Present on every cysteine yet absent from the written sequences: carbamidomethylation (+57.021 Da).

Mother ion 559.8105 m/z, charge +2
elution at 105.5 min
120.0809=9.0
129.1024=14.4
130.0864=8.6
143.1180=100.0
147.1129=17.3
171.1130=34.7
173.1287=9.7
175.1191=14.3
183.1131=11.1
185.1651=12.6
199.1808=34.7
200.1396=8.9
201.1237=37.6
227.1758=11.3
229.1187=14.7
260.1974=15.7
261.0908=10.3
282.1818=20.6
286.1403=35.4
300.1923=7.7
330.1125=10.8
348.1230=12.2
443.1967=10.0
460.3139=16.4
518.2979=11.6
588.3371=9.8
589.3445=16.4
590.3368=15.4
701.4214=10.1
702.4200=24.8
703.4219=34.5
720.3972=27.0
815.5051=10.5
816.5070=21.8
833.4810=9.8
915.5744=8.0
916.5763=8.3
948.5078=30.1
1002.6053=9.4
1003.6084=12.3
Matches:
  AVDIMESLLK, almost certain, 99%
Chemical formula: C49H87N11O16S
Monoisotopic mass: 1117.6053 Da
Share of listed intensity explained: 63%
Bonds covered: 6 of 9
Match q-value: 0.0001
From protein: Ribosome hibernation promoting factor (raiA, D5RD85)
Location: 81-90
Protein's organism: Fusobacterium nucleatum
Residues whose order the peaks leave open: A1-V2, M5-E6, S7-L8
Labelled peaks: 143.1180 = a2+ | 201.1237 = internal SL | 286.1403 = b3+ | 199.1808 = internal LL-CO | 171.1130 = b2+ | 948.5078 = y8+ | 720.3972 = y6+ | 147.1129 = y1+ | 460.3139 = y4+ | 260.1974 = y2+ | 229.1187 = internal DI | 129.1024 = y1-H2O+ | 348.1230 = internal MES | 227.1758 = internal LL | 183.1131 = internal SL-H2O | 330.1125 = internal MES-H2O | 261.0908 = internal ME | 833.4810 = y7+ | 173.1287 = internal SL-CO | 130.0864 = y1-NH3+

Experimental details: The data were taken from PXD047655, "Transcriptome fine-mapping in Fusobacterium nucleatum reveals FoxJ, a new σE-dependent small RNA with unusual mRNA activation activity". Organism of origin: Fusobacterium nucleatum subsp. nucleatum ATCC 23726. Sample conditions: strain: ATCC 23726; material: cells; genome: NZ_CP028109.1. The sample was digested using trypsin. Recorded with HCD fragmentation (instrument: Orbitrap Fusion).